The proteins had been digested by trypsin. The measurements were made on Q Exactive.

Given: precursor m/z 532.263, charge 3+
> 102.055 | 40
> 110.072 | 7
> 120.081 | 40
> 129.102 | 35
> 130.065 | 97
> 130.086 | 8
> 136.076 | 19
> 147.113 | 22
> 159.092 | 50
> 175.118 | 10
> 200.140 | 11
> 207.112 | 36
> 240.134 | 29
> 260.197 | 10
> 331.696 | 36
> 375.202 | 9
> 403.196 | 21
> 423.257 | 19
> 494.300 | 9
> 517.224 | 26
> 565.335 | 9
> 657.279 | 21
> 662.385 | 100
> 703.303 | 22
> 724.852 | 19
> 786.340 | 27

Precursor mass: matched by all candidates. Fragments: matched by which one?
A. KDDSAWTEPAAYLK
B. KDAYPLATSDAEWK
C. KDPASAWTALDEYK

KDDSAWTEPAAYLK, option A.

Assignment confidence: 99%
Ions assigned:
| m/z | ion |
|---|---|
| 102.06 | immonium E |
| 129.10 | y1-H2O |
| 130.09 | y1-NH3 |
| 136.08 | immonium Y |
| 147.11 | y1 |
| 159.09 | immonium W |
| 240.13 | internal PAA |
| 260.20 | y2 |
| 331.70 | y6²⁺ |
| 403.20 | internal PAAY |
| 423.26 | y3 |
| 494.30 | y4 |
| 517.22 | b5 |
| 565.34 | y5 |
| 662.39 | y6 |
| 703.30 | b6 |
| 786.34 | b7-H2O |